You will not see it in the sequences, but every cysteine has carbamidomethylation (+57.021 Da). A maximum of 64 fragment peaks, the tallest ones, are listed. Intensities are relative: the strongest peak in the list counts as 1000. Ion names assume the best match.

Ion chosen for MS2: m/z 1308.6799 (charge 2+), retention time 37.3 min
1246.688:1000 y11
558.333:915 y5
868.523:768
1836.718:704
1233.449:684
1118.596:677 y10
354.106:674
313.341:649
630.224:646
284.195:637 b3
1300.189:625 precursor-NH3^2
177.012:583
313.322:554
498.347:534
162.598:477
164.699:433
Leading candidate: AIVLSETLDQANDKFLANDKSPAR [60%] or none of these [40%]

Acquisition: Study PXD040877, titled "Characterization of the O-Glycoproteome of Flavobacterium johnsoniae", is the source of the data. This one is from Flavobacterium johnsoniae UW101. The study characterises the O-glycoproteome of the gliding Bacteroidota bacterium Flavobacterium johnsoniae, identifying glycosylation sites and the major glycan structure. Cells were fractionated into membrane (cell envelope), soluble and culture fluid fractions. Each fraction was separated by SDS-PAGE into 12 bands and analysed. Experimental condition: strain: UW101; extract: SDS-PAGE gel bands, trypsin digest. The proteins had been digested by trypsin. Spectra from Orbitrap Fusion Lumos.